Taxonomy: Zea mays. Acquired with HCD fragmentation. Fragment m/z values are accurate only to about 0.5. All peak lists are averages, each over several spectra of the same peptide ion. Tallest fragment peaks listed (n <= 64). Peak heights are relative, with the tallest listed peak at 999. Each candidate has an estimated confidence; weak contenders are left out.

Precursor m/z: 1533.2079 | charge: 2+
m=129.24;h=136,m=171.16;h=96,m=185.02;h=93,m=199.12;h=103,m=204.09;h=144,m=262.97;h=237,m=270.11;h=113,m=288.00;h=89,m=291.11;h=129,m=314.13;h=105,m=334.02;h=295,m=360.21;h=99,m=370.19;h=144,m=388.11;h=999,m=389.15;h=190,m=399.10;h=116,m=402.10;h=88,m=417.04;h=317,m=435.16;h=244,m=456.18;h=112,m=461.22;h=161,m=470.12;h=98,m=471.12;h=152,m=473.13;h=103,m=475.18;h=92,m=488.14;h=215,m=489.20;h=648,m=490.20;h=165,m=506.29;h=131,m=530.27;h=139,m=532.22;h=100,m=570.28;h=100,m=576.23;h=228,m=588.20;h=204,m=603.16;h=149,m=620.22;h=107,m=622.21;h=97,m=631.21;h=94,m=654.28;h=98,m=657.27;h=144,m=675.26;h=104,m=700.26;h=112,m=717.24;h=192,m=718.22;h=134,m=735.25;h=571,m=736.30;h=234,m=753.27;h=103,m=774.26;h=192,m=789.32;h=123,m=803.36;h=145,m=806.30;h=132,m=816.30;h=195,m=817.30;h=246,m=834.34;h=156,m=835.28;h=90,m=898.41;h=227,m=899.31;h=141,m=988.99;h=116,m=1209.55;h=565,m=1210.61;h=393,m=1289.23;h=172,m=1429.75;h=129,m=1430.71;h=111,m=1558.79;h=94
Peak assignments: 204.09 y2, 262.97 b2, 291.11 y3, 334.02 b3, 370.19 y4-H2O, 388.11 y4, 389.15 y4 isotope, 417.04 b4-H2O, 435.16 b4, 488.14 b5-H2O, 489.20 y5, 490.20 y5 isotope, 570.28 y6-H2O, 588.20 y6, 603.16 b6-NH3, 620.22 b6, 717.24 b7-H2O or y7-H2O, 735.25 y7 or b7, 806.30 a8, 816.30 b8-H2O, 817.30 b8-NH3, 834.34 b8, 835.28 b8 isotope, 898.41 y8, 899.31 y8 isotope, 1209.55 y11, 1210.61 y11 isotope, 1429.75 y13, 1430.71 y13 isotope
Peptide call: M(+15.99)DATANDVPSEFDVQGYPTLYFVTPSGK, confident
Molecular formula: C137H201N31O47S; Calculated monoisotopic mass: 3064.4012 Da; Explained intensity: 63%; Bonds covered: 13 of 27